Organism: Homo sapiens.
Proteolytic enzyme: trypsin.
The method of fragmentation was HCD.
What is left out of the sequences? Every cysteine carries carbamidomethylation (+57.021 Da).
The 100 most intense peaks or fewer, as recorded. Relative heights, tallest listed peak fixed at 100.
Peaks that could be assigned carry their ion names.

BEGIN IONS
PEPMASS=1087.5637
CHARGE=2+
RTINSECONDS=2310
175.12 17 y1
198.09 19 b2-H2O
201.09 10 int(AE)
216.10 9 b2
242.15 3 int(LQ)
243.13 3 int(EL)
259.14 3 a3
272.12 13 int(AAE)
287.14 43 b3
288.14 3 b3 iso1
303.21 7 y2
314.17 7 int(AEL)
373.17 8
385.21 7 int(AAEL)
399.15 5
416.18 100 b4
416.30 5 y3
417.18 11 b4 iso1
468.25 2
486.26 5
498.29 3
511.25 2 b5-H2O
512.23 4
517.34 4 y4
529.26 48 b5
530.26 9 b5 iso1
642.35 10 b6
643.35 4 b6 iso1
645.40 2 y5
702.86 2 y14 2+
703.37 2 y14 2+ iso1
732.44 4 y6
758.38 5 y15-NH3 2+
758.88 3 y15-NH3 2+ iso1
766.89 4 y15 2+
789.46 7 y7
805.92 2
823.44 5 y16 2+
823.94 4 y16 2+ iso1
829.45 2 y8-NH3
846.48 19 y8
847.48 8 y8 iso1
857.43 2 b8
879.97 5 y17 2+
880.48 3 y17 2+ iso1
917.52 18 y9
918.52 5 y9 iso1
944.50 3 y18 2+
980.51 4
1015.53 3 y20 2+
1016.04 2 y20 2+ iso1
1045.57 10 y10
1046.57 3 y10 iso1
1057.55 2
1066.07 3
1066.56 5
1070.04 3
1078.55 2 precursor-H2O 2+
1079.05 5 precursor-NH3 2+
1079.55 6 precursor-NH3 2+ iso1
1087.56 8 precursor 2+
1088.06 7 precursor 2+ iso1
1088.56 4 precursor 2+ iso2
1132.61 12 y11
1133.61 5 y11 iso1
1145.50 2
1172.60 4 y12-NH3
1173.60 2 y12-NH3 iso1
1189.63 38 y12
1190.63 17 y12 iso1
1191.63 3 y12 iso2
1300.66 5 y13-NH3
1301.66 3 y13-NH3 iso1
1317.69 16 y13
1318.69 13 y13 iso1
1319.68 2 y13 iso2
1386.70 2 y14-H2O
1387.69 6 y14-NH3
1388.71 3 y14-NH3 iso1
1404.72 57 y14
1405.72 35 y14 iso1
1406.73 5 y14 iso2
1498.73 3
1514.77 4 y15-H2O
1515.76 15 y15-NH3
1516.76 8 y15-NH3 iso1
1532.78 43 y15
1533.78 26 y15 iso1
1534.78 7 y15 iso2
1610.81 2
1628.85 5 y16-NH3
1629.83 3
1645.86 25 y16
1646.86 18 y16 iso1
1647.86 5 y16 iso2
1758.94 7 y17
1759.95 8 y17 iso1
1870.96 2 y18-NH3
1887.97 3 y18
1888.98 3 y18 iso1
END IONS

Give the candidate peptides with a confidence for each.
(+43.01)-TAAELLQSQGSQAGGSQTLKR
Assignment confidence: 99%

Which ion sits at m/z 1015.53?
The peak at m/z 1015.53 is assigned to y20 2+, which represents the last 20 residues (AAELLQSQGSQAGGSQTLKR), charge 2+.

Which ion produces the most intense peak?
The annotation at m/z 416.18 is b4, which stands for the first 4 residues (TAAE), charge 1+.